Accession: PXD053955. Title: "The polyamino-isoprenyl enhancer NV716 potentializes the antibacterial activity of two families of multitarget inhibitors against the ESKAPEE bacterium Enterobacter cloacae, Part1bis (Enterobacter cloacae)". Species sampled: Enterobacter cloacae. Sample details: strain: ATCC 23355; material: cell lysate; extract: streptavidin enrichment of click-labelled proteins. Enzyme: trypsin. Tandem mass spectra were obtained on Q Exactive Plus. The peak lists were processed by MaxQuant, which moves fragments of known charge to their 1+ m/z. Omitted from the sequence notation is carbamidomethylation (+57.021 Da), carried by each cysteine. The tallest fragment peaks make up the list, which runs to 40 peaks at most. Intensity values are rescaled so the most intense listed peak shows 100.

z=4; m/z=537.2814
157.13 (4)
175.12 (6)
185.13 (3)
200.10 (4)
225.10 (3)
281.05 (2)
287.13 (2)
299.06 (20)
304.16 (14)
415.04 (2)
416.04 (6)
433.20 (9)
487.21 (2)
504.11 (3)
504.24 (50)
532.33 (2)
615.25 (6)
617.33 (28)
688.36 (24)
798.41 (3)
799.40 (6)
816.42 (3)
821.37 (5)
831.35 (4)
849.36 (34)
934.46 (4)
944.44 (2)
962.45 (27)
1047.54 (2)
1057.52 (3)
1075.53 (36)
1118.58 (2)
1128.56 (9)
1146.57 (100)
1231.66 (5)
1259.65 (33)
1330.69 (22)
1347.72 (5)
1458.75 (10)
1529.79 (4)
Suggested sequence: HSFNEPHILAIAQAIAEER [firm, 99%]
PTMs: none | Molecular formula: C95H148N28O29 | Calculated mass: 2145.0967 Da | Error: -0.1 ppm | Explained intensity: 92% | Backbone bonds with an ion: 14 of 18 | Observed mass: 2145.096 Da
Annotated peaks: 175.12 (y1) | 304.16 (y2) | 433.20 (y3) | 504.24 (y4) | 617.33 (y5) | 688.36 (y6) | 816.42 (y7) | 225.10 (b2) | 615.25 (b5) | 849.36 (b7) | 962.45 (b8) | 1075.53 (b9) | 1146.57 (b10) | 1259.65 (b11) | 1330.69 (b12) | 1458.75 (b13) | 1529.79 (b14) | 287.13 (y2-NH3) | 487.21 (y4-NH3) | 798.41 (y7-H2O) | 799.40 (y7-NH3) | 831.35 (b7-H2O) | 944.44 (b8-H2O) | 1057.52 (b9-H2O) | 1128.56 (b10-H2O) | 821.37 (a7) | 934.46 (a8) | 1047.54 (a9) | 1118.58 (a10) | 1231.66 (a11) | 157.13 (internal LA-CO) | 185.13 (internal LA) | 200.10 (internal AQ) | 532.33 (internal PHILA)